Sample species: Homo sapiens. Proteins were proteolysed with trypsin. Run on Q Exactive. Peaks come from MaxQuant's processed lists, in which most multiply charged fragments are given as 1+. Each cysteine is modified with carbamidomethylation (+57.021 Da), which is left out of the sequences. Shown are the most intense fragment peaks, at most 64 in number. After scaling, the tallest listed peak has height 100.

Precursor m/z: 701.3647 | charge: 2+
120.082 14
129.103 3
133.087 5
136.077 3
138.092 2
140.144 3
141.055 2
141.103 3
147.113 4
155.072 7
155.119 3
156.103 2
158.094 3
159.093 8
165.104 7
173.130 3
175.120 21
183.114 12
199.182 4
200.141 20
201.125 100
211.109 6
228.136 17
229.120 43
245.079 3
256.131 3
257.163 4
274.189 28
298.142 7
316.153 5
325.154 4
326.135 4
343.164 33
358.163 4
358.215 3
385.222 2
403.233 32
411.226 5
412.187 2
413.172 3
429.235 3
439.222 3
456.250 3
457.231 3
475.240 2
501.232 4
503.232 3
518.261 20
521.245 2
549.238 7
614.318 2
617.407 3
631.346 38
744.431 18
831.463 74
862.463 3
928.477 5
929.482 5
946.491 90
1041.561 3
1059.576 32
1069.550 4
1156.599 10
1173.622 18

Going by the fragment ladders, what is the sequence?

For the precursor at m/z 701.3647 in charge state 2+, the neutral mass is 1400.715 Da.

y ions in order from the C-terminus, measured from water plus a proton (19.018):
y1 175.120: +156.102 = R
y2 274.189: +99.069 = V
y3 403.233: +129.044 = E
y4 518.261: +115.028 = D
y5 631.346: +113.085 = L/I
y6 744.431: +113.085 = L/I
y7 831.463: +87.032 = S
y8 946.491: +115.028 = D
y9 1059.576: +113.085 = L/I
The last y ion falls 342.15 short of MH+, which corresponds to residues not identified by this step

From a start of one proton (1.007), the b ions read from the N-terminal end:
b2 228.136: +227.129 = perhaps A + R, or L/I + N, or Q + V (order unknown)
b3 343.164: +115.028 = D
b4 456.250: +113.086 = L/I

Sequence with mass gaps: {227.129}DLDSLLDEVR. Mass does not tell L from I, so L stands for either.

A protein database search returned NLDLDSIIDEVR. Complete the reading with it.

227.129: NL, 227.127 by calculation
The peptide's calculated mass is 1400.715 Da.

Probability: 99%
Interpreted peaks:
- 175.12: y1
- 274.19: y2
- 403.23: y3
- 518.26: y4
- 631.35: y5
- 744.43: y6
- 831.46: y7
- 946.49: y8
- 1059.58: y9
- 228.14: b2
- 343.16: b3
- 456.25: b4
- 158.09: y1-NH3
- 257.16: y2-NH3
- 385.22: y3-H2O
- 501.23: y4-NH3
- 614.32: y5-NH3
- 928.48: y8-H2O
- 1041.56: y9-H2O
- 1156.60: y10-H2O
- 211.11: b2-NH3
- 325.15: b3-H2O
- 326.14: b3-NH3
- 439.22: b4-NH3
- 200.14: a2
- 173.13: internal SI-CO
- 183.11: internal SI-H2O
- 201.13: internal SI
- 229.12: internal LD
- 245.08: internal DE
- 298.14: internal LDS-H2O
- 316.15: internal LDS
- 358.16: internal IDE
- 429.24: internal LDSI
- 457.23: internal LDLD
- 929.48: y8-H2O M+1